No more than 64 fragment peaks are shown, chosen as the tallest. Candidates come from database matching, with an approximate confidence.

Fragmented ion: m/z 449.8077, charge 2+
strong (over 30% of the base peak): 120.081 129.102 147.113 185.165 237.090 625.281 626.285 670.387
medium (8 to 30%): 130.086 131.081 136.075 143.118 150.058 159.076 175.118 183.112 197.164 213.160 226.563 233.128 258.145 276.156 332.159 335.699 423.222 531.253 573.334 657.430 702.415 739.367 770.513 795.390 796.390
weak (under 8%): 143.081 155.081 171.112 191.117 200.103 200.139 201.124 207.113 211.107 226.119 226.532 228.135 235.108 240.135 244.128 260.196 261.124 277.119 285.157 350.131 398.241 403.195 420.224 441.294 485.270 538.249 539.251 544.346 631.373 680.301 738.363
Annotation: y1 147.11, y2 260.20, y5 544.35, y6 657.43, y7 770.51, y1-H2O 129.10, y1-NH3 130.09, p-NH3++ 441.29
ID: KILNGLLK (confidence 90%)
Modified residues: none
Molecular formula: C42H79N11O10
Calculated mass: 897.6011 Da
Precursor mass error: -0.3 ppm
From protein: Transcriptional repressor NrdR (nrdR, H9UDE9)
Location: 65-72
Probably mixed in: TGISDFEK (2+), giving b2 159.08, y2 276.16, y3 423.22, y4 538.25, y5 625.28, y6 738.36, y7 795.39

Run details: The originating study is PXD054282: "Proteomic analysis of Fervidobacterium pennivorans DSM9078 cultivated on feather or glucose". Organism: Fervidobacterium pennivorans DSM 9078. The digestion used trypsin. Recorded on Orbitrap Exploris 480.